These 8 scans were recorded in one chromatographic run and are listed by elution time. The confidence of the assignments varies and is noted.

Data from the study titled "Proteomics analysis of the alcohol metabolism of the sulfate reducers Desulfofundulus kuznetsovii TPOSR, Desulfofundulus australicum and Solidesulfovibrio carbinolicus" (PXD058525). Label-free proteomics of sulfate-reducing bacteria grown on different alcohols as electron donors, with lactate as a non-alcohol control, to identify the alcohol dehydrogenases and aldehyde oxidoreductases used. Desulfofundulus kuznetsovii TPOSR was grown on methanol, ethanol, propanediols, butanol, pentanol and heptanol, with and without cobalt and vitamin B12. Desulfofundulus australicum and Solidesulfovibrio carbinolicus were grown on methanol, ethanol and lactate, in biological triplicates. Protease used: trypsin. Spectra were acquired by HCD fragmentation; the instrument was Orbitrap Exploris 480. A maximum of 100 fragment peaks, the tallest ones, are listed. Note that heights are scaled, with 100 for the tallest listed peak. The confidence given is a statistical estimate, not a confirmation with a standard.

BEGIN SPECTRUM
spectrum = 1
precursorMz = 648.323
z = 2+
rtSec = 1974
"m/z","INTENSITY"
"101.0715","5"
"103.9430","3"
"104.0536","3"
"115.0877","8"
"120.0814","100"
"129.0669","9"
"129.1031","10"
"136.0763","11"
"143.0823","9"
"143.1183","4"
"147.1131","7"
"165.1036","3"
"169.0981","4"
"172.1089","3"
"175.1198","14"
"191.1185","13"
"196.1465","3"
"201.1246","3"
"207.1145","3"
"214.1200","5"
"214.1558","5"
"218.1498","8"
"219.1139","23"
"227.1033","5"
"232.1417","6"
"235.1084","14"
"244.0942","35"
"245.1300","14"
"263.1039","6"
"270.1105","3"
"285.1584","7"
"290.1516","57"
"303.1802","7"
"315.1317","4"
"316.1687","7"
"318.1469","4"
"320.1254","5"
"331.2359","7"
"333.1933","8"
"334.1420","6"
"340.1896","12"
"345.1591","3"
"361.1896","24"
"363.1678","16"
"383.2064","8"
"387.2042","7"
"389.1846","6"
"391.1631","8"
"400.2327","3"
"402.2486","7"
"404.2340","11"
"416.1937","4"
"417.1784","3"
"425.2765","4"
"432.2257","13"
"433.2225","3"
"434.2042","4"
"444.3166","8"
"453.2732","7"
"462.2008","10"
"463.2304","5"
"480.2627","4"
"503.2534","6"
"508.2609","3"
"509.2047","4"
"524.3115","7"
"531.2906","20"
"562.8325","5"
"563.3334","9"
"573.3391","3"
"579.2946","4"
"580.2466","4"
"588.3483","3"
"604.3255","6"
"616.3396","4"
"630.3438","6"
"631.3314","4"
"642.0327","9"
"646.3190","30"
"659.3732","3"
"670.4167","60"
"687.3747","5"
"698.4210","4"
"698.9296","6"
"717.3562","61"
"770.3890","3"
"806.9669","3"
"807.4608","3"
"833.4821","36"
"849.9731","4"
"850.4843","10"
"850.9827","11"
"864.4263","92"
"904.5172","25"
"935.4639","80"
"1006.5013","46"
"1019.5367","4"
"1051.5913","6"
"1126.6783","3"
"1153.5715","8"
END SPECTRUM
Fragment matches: 120.0814 is F immonium, 864.4263 is y(8), 935.4639 is y(9), 717.3562 is y(7), 290.1516 is b(3), 1006.5013 is y(10), 646.3190 is y(6), 361.1896 is b(4), 219.1139 is int. AF, 531.2906 is y(5), 175.1198 is y(1), 432.2257 is b(5), 191.1185 is int. AF-CO, 404.2340 is a(5), 143.0823 is b(2), 333.1933 is a(4), 115.0877 is a(2), 1153.5715 is y(11), 303.1802 is y(3), 402.2486 is y(4), 334.1420 is int. FAD, 232.1417 is y(2), 579.2946 is b(6)
ID: AAFAAFADEVAGR
Chance of being right: 0.90
Probable second peptide in the scan: AGDFAYPELLAK/2 at m/z 647.84, with 129.0669 is b(2), 147.1131 is y(1), 218.1498 is y(2), 244.0942 is b(3), 331.2359 is y(3), 391.1631 is b(4), 462.2008 is b(5), 670.4167 is y(6), 833.4821 is y(7), 904.5172 is y(8), 1051.5913 is y(9)

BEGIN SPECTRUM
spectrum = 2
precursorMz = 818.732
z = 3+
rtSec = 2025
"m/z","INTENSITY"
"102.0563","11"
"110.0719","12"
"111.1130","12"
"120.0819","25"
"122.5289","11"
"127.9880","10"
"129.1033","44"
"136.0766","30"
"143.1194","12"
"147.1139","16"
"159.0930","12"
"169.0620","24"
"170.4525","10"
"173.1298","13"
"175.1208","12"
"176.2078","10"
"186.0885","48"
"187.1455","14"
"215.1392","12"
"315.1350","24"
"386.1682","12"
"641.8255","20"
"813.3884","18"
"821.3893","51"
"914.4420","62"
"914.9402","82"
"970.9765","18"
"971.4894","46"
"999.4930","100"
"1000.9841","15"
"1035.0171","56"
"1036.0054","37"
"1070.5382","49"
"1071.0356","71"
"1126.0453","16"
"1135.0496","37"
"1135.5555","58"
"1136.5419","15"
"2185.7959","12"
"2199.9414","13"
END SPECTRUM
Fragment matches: 999.4930 is y(18)^2, 914.9402 is y(16)^2 M+1, 1071.0356 is y(20)^2 M+1, 914.4420 is y(16)^2, 1135.5555 is y(21)^2 M+1, 1035.0171 is y(19)^2, 821.3893 is y(15)^2, 1070.5382 is y(20)^2, 186.0885 is b(2), 1135.0496 is y(21)^2, 136.0766 is Y immonium, 315.1350 is b(3), 169.0620 is b(2)-NH3, 641.8255 is y(12)^2, 813.3884 is b(8), 970.9765 is y(17)^2, 1126.0453 is y(21)-H2O^2, 175.1208 is y(1), 386.1682 is b(4), 159.0930 is W immonium, 102.0563 is E immonium
ID: GQEAAGLWMEVAAGRPNTYYGGR
Chance of being right: 0.90

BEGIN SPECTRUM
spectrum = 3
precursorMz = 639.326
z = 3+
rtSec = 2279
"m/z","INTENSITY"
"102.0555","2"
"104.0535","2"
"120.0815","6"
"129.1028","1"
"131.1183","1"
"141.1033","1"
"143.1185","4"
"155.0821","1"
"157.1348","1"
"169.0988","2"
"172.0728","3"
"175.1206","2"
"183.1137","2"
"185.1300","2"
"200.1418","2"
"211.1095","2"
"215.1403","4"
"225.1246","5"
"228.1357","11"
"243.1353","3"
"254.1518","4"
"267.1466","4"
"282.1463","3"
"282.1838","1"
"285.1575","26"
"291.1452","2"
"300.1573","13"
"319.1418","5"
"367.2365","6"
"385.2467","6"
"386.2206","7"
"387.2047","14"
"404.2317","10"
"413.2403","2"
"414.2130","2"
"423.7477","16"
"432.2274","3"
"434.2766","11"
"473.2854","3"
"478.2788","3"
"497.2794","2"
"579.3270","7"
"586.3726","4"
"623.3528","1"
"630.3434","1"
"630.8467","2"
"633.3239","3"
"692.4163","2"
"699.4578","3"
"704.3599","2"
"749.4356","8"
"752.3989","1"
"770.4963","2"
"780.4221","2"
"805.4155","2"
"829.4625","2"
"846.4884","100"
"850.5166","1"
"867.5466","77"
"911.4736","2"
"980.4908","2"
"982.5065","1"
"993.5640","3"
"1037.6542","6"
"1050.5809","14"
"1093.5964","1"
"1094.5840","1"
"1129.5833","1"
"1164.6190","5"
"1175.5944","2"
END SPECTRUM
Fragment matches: 633.3239 is y(5), 211.1095 is b(4)-H2O^2, 175.1206 is y(1), 704.3599 is y(6), 183.1137 is b(2)-H2O, 805.4155 is y(7), 780.4221 is b(7), 911.4736 is b(8), 104.0535 is M immonium, 102.0555 is E immonium, 982.5065 is b(9)
ID: SLTHIVEMAETATEEVR
Chance of being right: 0.90
Probable second peptide in the scan: INGFPGITGVFR/2 at m/z 639.36, with 228.1357 is b(2), 285.1575 is b(3), 432.2274 is b(4), 478.2788 is y(4), 579.3270 is y(5), 692.4163 is y(6), 749.4356 is y(7), 846.4884 is y(8), 993.5640 is y(9), 1050.5809 is y(10), 1164.6190 is y(11)

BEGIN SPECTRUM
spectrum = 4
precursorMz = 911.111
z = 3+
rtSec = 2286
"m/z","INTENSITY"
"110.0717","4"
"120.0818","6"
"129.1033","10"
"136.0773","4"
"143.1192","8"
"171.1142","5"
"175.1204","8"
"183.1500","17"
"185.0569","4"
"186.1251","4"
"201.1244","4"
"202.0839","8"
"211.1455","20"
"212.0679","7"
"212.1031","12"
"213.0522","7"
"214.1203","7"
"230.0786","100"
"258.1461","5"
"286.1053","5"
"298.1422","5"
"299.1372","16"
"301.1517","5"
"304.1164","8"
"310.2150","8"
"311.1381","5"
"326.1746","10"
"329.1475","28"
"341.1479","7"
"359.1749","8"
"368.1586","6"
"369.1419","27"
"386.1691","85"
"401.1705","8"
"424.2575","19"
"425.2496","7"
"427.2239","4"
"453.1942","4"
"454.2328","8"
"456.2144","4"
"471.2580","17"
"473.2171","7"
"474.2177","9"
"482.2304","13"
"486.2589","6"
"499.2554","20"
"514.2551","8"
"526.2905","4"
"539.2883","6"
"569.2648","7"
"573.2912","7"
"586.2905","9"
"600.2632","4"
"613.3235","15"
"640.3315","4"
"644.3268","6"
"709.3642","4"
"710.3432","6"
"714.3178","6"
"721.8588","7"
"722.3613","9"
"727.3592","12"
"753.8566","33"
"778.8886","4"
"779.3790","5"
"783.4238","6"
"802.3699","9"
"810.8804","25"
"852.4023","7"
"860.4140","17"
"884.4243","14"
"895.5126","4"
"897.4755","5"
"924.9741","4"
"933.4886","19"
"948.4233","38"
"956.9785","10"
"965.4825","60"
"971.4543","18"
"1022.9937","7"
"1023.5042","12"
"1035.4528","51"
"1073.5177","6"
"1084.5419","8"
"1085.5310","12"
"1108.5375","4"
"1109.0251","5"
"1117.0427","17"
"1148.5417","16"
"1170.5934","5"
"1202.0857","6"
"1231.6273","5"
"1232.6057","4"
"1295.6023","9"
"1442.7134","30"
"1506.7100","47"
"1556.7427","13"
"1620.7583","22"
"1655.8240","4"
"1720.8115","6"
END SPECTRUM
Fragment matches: 230.0786 is b(2), 386.1691 is b(4), 965.4825 is y(16)^2, 1035.4528 is y(8), 1506.7100 is y(12), 948.4233 is y(7), 753.8566 is y(12)^2, 1442.7134 is y(12)-CH4SO, 329.1475 is b(3), 369.1419 is b(4)-NH3, 810.8804 is y(13)^2, 1620.7583 is y(13), 211.1455 is int. PI, 499.2554 is b(5), 933.4886 is y(16)-CH4SO^2, 424.2575 is int. PIVN, 971.4543 is y(8)-CH4SO, 183.1500 is int. PI-CO, 860.4140 is y(14)^2, 471.2580 is a(5), 1117.0427 is y(19)^2, 1148.5417 is y(9), 884.4243 is y(7)-CH4SO, 1556.7427 is y(13)-CH4SO, 482.2304 is b(5)-NH3, 212.1031 is int. NP, 1023.5042 is y(17)^2 M+1, 956.9785 is y(16)-NH3^2, 326.1746 is int. DPI, 1295.6023 is y(10), 722.3613 is y(12)-CH4SO^2 M+1, 802.3699 is b(8), 586.2905 is b(6), 359.1749 is int. PNF, 310.2150 is int. PIV, 401.1705 is int. STDP, 202.0839 is a(2), 1084.5419 is y(9)-CH4SO, 175.1204 is y(1), 143.1192 is int. GI-CO, 304.1164 is int. STD, 569.2648 is b(6)-NH3, 213.0522 is b(2)-NH3, 1022.9937 is y(17)^2, 212.0679 is b(2)-H2O, 721.8588 is y(12)-CH4SO^2, 473.2171 is int. NPNF, 214.1203 is int. NV, 1202.0857 is y(21)^2, 120.0818 is F immonium, 1073.5177 is y(18)^2, 714.3178 is y(5), 368.1586 is b(4)-H2O, 171.1142 is int. GI, 301.1517 is a(3), 311.1381 is b(3)-H2O, 286.1053 is int. STD-H2O, 258.1461 is int. GIS, 1108.5375 is y(19)-NH3^2, 600.2632 is y(4), 427.2239 is int. TDPI, 201.1244 is int. IS, 186.1251 is int. NV-CO, 453.1942 is y(3), 1655.8240 is y(14)-CH4SO, 110.0717 is H immonium
ID: DNVGISTDPIVNPNFISPHNFMM[Oxidation]R
Chance of being right: 0.55
Alternatives: DNVGISTDPIVNPNFISPHNFM[Oxidation]MR, probability 0.45
Same sequence; the site is what is uncertain.

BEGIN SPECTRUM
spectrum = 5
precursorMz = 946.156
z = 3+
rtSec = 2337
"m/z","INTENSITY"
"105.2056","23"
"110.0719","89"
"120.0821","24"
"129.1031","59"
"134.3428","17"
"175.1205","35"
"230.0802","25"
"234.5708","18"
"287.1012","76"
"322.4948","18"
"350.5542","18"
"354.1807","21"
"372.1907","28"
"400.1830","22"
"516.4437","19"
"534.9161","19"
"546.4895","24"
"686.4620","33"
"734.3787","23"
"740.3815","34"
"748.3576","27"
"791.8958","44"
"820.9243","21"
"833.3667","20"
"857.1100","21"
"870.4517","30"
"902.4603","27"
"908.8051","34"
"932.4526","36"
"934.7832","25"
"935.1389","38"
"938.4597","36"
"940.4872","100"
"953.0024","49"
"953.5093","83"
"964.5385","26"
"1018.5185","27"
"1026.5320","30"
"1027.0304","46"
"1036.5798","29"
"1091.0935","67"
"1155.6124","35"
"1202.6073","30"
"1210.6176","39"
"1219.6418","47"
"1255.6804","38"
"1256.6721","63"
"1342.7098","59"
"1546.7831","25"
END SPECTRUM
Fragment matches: 940.4872 is precursor-NH3^3, 110.0719 is H immonium, 953.5093 is y(17)^2 M+1, 287.1012 is b(3), 1342.7098 is y(12), 953.0024 is y(17)^2, 1027.0304 is y(18)^2 M+1, 1210.6176 is y(21)-NH3^2, 1255.6804 is y(11), 932.4526 is b(8), 175.1205 is y(1), 740.3815 is y(13)^2, 686.4620 is y(6), 1026.5320 is y(18)^2, 372.1907 is a(4), 964.5385 is y(8), 230.0802 is b(2), 120.0821 is F immonium, 400.1830 is b(4)
ID: DNGIQEKFPLNTHSGYAYDALTLLR
Chance of being right: 0.90

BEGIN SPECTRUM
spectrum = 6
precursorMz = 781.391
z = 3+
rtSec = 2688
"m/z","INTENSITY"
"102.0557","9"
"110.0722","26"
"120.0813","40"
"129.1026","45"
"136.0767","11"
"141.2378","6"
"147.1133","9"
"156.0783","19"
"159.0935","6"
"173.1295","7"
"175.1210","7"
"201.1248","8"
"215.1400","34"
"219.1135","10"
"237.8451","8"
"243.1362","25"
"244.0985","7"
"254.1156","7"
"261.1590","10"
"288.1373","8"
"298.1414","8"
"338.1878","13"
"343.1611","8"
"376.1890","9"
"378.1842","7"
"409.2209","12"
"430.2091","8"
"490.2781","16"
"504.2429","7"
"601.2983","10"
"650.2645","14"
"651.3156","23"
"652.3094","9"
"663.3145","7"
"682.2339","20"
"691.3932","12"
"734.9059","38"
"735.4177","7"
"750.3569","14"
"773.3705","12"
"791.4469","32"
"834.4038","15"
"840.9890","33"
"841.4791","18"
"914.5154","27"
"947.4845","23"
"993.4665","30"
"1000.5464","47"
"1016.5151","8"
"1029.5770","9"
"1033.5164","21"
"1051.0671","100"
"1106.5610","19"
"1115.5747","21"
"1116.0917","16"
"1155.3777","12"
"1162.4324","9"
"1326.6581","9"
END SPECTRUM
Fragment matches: 129.1026 is y(1)-H2O, 120.0813 is F immonium, 993.4665 is y(8), 651.3156 is y(5), 947.4845 is b(8), 1106.5610 is y(9), 490.2781 is b(4), 834.4038 is b(7), 601.2983 is b(5)-NH3, 261.1590 is y(2), 147.1133 is y(1), 102.0557 is E immonium, 376.1890 is y(3), 1016.5151 is b(9)-H2O, 343.1611 is int. DVQ, 504.2429 is y(4)
ID: KFDVQSELSTTIDQVFQDNK
Chance of being right: 0.90

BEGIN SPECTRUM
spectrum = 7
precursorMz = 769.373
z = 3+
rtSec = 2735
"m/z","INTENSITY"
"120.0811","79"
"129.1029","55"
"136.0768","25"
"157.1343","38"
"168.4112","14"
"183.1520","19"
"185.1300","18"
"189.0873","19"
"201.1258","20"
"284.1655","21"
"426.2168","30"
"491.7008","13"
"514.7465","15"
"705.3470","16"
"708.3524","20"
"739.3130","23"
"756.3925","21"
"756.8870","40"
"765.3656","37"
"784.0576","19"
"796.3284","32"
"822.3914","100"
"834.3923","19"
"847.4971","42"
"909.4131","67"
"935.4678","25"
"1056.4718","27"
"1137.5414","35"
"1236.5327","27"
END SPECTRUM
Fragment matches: 822.3914 is y(8), 120.0811 is F immonium, 909.4131 is b(10), 129.1029 is y(1)-H2O, 765.3656 is y(7), 1137.5414 is y(11), 796.3284 is b(9), 1056.4718 is b(11), 935.4678 is y(9), 739.3130 is b(8), 201.1258 is int. LS, 708.3524 is y(6)
ID: EGHDGSGVGLFLSDLGGPFGEMK
Chance of being right: 0.90

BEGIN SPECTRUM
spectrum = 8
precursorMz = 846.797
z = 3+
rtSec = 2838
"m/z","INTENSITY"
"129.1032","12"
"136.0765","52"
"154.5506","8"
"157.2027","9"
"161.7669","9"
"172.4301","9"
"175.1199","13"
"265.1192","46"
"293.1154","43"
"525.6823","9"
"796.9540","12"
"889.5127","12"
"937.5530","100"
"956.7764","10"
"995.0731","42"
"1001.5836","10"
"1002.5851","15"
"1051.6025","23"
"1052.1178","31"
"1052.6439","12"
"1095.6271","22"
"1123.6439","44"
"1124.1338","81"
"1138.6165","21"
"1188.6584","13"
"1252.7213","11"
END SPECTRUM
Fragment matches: 937.5530 is y(17)^2, 136.0765 is Y immonium, 265.1192 is a(2), 1123.6439 is y(21)^2, 293.1154 is b(2), 995.0731 is y(18)^2, 1051.6025 is y(19)^2, 1138.6165 is y(10), 175.1199 is y(1), 796.9540 is y(14)^2, 1001.5836 is y(9)
ID: YEGSLDPALLDLLHQVSKAEALR
Chance of being right: 0.90